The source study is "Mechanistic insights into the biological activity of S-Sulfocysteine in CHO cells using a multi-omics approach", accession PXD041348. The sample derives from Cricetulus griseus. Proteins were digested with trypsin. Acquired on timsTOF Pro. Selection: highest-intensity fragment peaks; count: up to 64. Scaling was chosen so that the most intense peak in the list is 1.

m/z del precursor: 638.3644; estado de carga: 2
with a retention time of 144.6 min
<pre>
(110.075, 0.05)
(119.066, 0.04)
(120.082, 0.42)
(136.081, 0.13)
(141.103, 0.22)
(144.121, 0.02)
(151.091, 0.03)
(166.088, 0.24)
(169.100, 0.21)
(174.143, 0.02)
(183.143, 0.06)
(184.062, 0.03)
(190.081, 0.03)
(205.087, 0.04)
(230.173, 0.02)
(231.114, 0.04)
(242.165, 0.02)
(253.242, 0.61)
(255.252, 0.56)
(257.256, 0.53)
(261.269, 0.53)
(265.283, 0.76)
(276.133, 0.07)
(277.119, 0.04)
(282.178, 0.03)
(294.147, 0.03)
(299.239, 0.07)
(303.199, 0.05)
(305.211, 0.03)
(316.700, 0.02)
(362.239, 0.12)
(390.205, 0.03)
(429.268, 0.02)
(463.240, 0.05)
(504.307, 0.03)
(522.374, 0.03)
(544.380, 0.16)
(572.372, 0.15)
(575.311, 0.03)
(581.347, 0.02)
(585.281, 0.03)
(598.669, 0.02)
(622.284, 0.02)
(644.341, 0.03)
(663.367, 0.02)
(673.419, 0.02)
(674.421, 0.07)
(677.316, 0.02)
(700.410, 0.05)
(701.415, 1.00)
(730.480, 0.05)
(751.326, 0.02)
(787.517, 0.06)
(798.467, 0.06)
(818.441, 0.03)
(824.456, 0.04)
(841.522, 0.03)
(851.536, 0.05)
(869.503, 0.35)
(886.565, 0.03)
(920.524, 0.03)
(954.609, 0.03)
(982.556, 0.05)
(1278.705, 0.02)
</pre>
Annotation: 120.082 immonium F, 166.088 y1+, 276.133 y2-H2O+, 277.119 y2-NH3+, 294.147 y2+, 362.239 b1+, 390.205 y3-NH3+, 544.380 a3+, 572.372 b3+, 575.311 y5+, 673.419 a4+, 701.415 b4+, 798.467 b5+, 869.503 b6+
Leading candidate: (+304.21)-GPLEPALQF, 0.99
Modifications: a TMTpro tag on the N-terminus
Chemical formula: C54[13C]7H95N11[15N]2O16
Monoisotopic mass: 1274.7195 Da
Backbone bonds with an ion: 7 of 8
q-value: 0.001
Species: Cricetulus griseus
Neutral mass: 1274.714 Da
Residues whose order the peaks leave open: P2-L3